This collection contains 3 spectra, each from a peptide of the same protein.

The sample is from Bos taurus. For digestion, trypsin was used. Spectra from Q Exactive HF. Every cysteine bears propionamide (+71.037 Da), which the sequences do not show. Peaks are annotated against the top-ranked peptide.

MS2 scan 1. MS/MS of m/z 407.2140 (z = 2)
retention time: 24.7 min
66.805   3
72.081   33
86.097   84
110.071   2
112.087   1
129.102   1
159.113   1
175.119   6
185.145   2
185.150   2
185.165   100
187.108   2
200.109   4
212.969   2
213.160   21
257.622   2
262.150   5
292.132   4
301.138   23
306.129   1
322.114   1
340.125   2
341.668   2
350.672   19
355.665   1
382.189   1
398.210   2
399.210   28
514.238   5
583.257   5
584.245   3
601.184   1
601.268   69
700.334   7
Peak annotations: immonium V = 72.08, immonium L/I = 86.10, immonium H = 110.07, immonium R-NH3 = 112.09, int. VS-CO = 159.11, y1 = 175.12, a2 = 185.17, int. VS = 187.11, b2 = 213.16, y4^2 = 257.62, y2 = 262.15, y5-H2O^2 = 292.13, y5^2 = 301.14, int. SDH-H2O = 322.11, int. SDH = 340.13, y6-H2O^2 = 341.67, y6^2 = 350.67, parent-H2O^2 = 398.21, y3 = 399.21, y4 = 514.24, y5-H2O = 583.26, y5-NH3 = 584.25, y5 = 601.27, y6 = 700.33
Leading candidate: LVSDHSR
Estimated confidence: 0.99

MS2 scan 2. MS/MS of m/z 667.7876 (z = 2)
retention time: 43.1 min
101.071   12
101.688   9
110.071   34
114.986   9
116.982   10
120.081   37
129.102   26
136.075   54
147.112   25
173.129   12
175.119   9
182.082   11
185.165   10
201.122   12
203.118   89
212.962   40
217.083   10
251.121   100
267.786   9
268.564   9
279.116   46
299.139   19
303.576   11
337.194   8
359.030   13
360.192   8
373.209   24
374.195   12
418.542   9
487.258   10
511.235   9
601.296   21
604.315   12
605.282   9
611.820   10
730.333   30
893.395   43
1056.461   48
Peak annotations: immonium F = 120.08, y1-H2O = 129.10, immonium Y = 136.08, y1 = 147.11, a2 = 251.12, b2 = 279.12, y3 = 373.21, y4 = 487.26, y5 = 601.30, y6 = 730.33, y7 = 893.40, y8 = 1056.46
Leading candidate: FMYYENNPEK
Estimated confidence: 0.99

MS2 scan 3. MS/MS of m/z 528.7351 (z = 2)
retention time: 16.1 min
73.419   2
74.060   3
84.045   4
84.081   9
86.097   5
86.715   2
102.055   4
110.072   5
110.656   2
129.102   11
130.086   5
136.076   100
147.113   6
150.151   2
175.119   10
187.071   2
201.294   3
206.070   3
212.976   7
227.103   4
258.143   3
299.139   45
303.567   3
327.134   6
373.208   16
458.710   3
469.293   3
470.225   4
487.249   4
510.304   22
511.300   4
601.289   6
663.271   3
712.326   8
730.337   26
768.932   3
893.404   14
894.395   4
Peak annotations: immonium E-H2O = 84.05, immonium K-NH3 = 84.08, immonium E = 102.06, y1-H2O = 129.10, y1-NH3 = 130.09, immonium Y = 136.08, y1 = 147.11, int. PE = 227.10, y2-H2O = 258.14, a2 = 299.14, b2 = 327.13, y3 = 373.21, y4-NH3 = 470.23, y4 = 487.25, y5 = 601.29, y6-H2O = 712.33, y6 = 730.34, y7 = 893.40
Leading candidate: YYENNPEK
Estimated confidence: 0.99

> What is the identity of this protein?
Acyl-coenzyme A synthetase ACSM1, mitochondrial (ACSM1, Q9BEA2).

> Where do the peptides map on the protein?
LVSDHSR (187-193), FMYYENNPEK (429-438), YYENNPEK (431-438).

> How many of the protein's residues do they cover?
3% of the protein: 17 of 577 residues.